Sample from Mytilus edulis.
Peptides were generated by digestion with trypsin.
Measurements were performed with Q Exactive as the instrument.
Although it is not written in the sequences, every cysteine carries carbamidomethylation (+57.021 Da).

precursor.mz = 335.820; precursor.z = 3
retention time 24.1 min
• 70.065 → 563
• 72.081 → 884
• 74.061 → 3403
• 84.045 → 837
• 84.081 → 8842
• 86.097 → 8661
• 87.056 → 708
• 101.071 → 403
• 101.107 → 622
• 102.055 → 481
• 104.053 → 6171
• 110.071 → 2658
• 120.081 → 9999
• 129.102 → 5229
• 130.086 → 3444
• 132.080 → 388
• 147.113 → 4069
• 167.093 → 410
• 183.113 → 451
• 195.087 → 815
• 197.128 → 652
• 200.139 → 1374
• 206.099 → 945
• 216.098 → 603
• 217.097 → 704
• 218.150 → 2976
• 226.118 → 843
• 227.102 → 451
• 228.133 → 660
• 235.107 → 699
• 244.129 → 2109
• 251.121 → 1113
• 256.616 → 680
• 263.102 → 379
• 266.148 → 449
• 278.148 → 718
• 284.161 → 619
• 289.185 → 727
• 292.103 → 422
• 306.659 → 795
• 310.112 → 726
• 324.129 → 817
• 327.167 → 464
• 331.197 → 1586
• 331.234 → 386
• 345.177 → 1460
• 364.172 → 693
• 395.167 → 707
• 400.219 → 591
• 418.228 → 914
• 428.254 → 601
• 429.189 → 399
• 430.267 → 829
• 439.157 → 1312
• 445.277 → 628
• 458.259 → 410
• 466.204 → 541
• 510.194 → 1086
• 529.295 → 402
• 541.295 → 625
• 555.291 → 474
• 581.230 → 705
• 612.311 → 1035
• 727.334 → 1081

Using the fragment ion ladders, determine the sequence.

For the precursor at m/z 335.820 in charge state 3+, the neutral mass is 1004.438 Da.

Beginning at water plus a proton (19.018), read the y ions from the C-terminus:
y1 147.113: +128.095 = K
y2 218.150: +71.037 = A
y3 289.185: +71.035 = A
y4 418.228: +129.043 = E
y5 555.291: +137.063 = H
y6 612.311: +57.020 = G
y7 727.334: +115.023 = D
Remainder from the last y ion to MH+: 278.11 = possibly F + M (order not shown)

That gives <278.11>DGHEAAK; these steps do not settle the rest.

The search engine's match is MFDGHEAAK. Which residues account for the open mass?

278.11 = MF (calculated 278.109)
Whole peptide: calculated 1004.439 Da, measured 1004.438.

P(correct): 0.99
Assignments: 120.081 imm(F), 84.081 imm(K-NH3), 104.053 imm(M), 129.102 y1-H2O+, 147.113 y1+, 130.086 y1-NH3+, 74.061 y1++, 218.150 y2+, 110.071 imm(H), 200.139 y2-H2O+, 439.157 int(DGHE), 251.121 a2+, 727.334 y7+, 612.311 y6+, 418.228 y4+, 84.045 imm(E-H2O), 324.129 int(GHE), 195.087 int(GH), 306.659 y6++, 289.185 y3+, 310.112 int(DGH), 278.148 y5++, 395.167 int(GHEA), 235.107 int(FD-CO), 364.172 y7++, 101.107 imm(K), 400.219 y4-H2O+, 102.055 imm(E), 555.291 y5+, 167.093 int(GH-CO), 429.189 y8-NH3++, 263.102 int(FD)